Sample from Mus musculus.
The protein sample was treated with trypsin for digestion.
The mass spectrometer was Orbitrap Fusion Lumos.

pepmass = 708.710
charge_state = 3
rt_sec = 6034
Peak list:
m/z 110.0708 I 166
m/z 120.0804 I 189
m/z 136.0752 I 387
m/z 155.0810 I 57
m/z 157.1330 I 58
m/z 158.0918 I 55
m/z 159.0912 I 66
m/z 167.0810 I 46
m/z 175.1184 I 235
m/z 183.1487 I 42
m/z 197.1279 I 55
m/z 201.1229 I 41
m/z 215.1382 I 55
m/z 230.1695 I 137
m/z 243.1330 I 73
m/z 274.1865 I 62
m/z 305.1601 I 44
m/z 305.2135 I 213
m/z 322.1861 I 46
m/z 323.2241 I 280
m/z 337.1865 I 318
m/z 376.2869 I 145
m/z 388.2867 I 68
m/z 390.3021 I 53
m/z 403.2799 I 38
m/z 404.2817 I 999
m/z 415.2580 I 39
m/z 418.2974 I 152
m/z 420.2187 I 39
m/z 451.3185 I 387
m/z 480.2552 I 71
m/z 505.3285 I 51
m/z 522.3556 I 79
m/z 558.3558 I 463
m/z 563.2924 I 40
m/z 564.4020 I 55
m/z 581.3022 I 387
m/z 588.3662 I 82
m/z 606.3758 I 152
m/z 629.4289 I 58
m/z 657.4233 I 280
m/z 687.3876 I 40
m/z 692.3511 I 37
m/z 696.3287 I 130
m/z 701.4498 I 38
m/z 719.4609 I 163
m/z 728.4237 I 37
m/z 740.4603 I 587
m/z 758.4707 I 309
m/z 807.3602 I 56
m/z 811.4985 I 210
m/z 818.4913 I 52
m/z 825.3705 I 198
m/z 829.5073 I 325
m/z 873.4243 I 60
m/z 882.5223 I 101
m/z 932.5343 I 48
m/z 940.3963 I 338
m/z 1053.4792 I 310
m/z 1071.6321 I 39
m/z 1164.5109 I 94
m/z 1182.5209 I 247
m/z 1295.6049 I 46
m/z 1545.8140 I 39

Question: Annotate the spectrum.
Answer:
175.12: y1
322.19: y2
480.26: y4
581.30: y5
696.33: y6
825.37: y7
940.40: y8
1053.48: y9
1182.52: y10
1295.60: y11
404.28: b1
558.36: b3
657.42: b4
758.47: b5
829.51: b6
1071.63: b8
158.09: y1-NH3
305.16: y2-NH3
563.29: y5-H2O
807.36: y7-H2O
1164.51: y10-H2O
740.46: b5-H2O
811.50: b6-H2O
376.29: a1
629.43: a4
155.08: internal-PG
201.12: internal-VT
215.14: internal-IE-CO
243.13: internal-IE
120.08: imm F
305.21: whole tag

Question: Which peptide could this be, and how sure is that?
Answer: {"[TMTpro]-VPGVTAIELDEDTGTFR": 0.99}

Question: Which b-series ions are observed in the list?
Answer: b1, b3, b4, b5, b6 and b8.

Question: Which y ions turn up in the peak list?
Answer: y1, y2, y4, y5, y6, y7, y8, y9, y10 and y11.